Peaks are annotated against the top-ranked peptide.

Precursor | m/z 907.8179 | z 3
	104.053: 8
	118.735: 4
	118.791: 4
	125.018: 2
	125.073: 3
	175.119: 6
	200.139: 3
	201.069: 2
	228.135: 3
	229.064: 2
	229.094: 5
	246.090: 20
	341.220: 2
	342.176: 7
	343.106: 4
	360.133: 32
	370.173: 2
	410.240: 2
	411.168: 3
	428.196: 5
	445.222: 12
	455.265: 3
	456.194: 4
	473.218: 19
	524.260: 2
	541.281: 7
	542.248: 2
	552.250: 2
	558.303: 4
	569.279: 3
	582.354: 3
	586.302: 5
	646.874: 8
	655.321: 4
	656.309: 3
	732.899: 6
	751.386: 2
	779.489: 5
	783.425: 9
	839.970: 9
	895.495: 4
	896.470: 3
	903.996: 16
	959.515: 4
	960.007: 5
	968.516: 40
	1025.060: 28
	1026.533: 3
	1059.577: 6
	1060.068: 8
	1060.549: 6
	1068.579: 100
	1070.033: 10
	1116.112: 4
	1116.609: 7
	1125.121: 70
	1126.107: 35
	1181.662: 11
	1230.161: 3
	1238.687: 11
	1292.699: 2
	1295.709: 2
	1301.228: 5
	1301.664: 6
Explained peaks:
  175.12 y1 +R
  779.49 y7
  582.35 y10++ +IRD
  646.87 y11++ +E
  732.90 y13++ +GD
  783.43 y14++ +T
  839.97 y15++ +L
  904.00 y16++ +Q
  968.52 y17++ +E
  1025.06 y18++ +I
  1068.58 y19++ +S
  1125.12 y20++ +L
  1181.66 y21++ +L
  1238.69 y22++ +N
  1295.71 y23++ +N
  246.09 b2 +MN
  360.13 b3 +N
  473.22 b4 +L
  586.30 b5 +L
  959.52 y17-H2O++
  960.01 y17-NH3++
  1059.58 y19-H2O++
  1060.07 y19-NH3++
  1116.11 y20-H2O++
  1116.61 y20-NH3++
  1230.16 y22-NH3++
  229.06 b2-NH3
  343.11 b3-NH3
  456.19 b4-NH3
  569.28 b5-NH3
  655.32 b6-H2O
  656.31 b6-NH3
  445.22 a4
  200.14 internal NL-CO
  228.14 internal NL
  229.09 internal NN
  341.22 internal NLL
  342.18 internal NNL
  455.27 internal NNLL
  104.05 Imm-M
Peptide: MNNLLSIEQLTGDEIRDLLALGHR (0.99)
Mods: none
Formula: C116H197N35O38S
Precursor error: +1.4 ppm
Matched intensity: 81%
Backbone bonds with an ion: 15 of 23
From protein: Ornithine carbamoyltransferase (arcB, B2UML6)
Organism: Akkermansia muciniphila
Precursor neutral mass: 2720.432 Da
Order not fixed by the main ion series: G12-D13, I15-D17, L18-H23

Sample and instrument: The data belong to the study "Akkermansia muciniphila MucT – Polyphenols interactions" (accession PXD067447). The sample was obtained from Akkermansia muciniphila ATCC BAA-835. Digestion: trypsin. Acquisition details: instrument Orbitrap Exploris 480, fragmentation HCD.